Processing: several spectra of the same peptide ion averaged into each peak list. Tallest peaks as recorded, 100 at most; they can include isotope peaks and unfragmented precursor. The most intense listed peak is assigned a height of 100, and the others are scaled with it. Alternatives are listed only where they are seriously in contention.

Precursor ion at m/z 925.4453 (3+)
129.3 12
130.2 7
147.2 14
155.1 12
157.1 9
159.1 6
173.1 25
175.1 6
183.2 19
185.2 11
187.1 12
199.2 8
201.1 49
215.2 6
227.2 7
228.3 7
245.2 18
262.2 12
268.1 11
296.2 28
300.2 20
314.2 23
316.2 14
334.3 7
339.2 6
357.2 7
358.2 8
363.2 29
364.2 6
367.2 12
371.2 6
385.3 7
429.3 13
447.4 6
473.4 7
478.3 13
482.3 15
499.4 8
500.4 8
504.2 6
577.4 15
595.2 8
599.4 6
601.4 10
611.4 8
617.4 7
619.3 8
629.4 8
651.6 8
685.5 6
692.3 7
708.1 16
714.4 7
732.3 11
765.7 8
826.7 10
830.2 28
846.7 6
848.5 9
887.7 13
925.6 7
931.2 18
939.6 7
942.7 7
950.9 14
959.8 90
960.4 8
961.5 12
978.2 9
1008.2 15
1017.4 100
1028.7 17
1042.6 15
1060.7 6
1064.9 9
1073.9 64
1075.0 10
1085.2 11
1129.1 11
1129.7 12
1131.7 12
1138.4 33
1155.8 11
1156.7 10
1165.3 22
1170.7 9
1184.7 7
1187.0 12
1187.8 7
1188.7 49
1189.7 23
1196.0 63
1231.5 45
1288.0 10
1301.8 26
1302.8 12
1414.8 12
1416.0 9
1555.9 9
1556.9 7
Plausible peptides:
* EALADELDGSDEDIIGGIIRDVDTDK - firm
Formula: C115H188N30O49
Calculated mass: 2773.3141 Da
Intensity explained: 66%
Bond coverage: 23 of 25
Peaks accounted for: 147.2: y1, 262.2: y2, 363.2: y3, 478.3: y4, 577.4: y5, 692.3: y6, 848.5: y7, 961.5: y8, 1131.7: y10, 1188.7: y11, 1301.8: y12, 651.6: y12^2+, 1414.8: y13, 708.1: y13^2+, 765.7: y14^2+, 830.2: y15^2+, 887.7: y16^2+, 931.2: y17^2+, 959.8: y18^2+, 1017.4: y19^2+, 1073.9: y20^2+, 1138.4: y21^2+, 1196.0: y22^2+, 1231.5: y23^2+, 1288.0: y24^2+, 201.1: b2, 314.2: b3, 385.3: b4, 629.4: b6, 245.2: y2-17, 1170.7: y11-18, 1008.2: y19-18^2+, 1129.1: y21-18^2+, 183.2: b2-18, 296.2: b3-18, 367.2: b4-18, 482.3: b5-18, 173.1: a2, 714.4: a7, 364.2: y3 M+1, 1189.7: y11 M+1, 1302.8: y12 M+1, 1416.0: y13 M+1

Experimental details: The analysed material came from Zea mays. Dissociation method: HCD. MS2 resolution: low (0.5 m/z tolerance).